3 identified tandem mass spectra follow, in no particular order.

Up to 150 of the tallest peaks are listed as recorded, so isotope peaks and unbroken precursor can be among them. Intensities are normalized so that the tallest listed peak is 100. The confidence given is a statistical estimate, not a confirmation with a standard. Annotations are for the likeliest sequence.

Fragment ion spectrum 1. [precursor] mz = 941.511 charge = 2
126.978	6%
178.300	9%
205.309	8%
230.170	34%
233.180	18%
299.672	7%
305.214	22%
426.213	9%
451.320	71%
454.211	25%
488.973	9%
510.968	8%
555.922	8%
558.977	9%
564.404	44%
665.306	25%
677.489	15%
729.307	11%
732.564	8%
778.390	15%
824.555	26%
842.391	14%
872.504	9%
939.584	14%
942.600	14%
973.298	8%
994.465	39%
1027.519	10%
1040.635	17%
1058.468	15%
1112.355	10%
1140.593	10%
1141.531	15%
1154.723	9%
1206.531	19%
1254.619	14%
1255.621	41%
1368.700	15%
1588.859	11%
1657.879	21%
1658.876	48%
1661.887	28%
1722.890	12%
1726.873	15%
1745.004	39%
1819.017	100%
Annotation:
ion	m/z
y1	451.320
y2	564.404
y3	677.489
y4	824.555
y5	939.584
y6	1040.635
b1	454.211
b3	729.307
b4	842.391
b6	1058.468
b3-CH4SO	665.306
b4-CH4SO	778.390
b6-CH4SO	994.465
b7-CH4SO	1141.531
b8-CH4SO	1254.619
a1	426.213
intact tag	305.214
Proposed sequence: [+304.2071]-C[+45.9877]M[+15.9949]QLTDFILK[+304.2071]
Chance of being right: 0.90

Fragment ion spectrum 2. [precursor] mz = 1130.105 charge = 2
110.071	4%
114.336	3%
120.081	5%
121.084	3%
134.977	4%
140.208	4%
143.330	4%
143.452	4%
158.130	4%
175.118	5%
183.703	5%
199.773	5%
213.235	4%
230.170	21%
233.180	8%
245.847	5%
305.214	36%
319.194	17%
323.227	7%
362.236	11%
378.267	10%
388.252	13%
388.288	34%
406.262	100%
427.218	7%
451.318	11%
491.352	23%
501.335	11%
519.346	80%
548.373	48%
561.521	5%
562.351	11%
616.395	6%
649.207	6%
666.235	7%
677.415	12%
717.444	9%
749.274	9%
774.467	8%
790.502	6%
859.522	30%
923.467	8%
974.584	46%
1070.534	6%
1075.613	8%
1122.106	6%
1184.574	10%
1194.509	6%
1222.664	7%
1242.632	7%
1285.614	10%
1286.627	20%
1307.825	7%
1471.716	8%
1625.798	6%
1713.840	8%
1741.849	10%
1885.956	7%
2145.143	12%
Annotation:
ion	m/z
y2	548.373
y3	677.415
y4	790.502
y6	974.584
b1	406.262
b2	519.346
b3	616.395
b4	717.444
b5	774.467
b6	923.467
b7	1070.534
b8	1184.574
b9	1285.614
y5-H2O	859.522
y12-H2O	1625.798
b2-H2O	501.335
a1	378.267
a2	491.352
PSIE internal	427.218
EK[+304.2071] internal	562.351
PTGC[+45.9877]FN internal	666.235
imm F	120.081
intact tag	305.214
Proposed sequence: [+304.2071]-TLPTGC[+45.9877]FNTPSIEK[+304.2071]P
Chance of being right: 0.90
Protein's organism: Mus musculus

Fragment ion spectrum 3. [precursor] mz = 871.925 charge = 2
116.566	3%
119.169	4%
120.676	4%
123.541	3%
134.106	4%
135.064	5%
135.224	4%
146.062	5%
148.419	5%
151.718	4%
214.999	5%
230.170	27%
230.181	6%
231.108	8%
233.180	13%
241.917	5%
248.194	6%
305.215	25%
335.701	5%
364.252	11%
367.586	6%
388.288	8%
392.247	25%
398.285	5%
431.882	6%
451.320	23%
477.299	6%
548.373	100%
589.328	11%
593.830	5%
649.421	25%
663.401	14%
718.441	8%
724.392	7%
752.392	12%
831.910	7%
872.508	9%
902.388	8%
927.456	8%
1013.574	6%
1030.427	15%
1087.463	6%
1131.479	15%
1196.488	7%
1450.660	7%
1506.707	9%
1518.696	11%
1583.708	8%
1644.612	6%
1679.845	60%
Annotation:
ion	m/z
y1	451.320
y2	548.373
y3	649.421
y5	927.456
b1	392.247
b3-CH4SO	589.328
b4-CH4SO	752.392
b6-CH4SO	1030.427
b7-CH4SO	1131.479
a1	364.252
intact tag	305.215
Proposed sequence: [+304.2071]-SM[+15.9949]NYC[+45.9877]ETPK[+304.2071]
Chance of being right: 0.90
Protein's organism: Mus musculus

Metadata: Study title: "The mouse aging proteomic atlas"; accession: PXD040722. The sample comes from Mus musculus. Peptides were produced with trypsin as the protease. Source instrument: Orbitrap Fusion Lumos.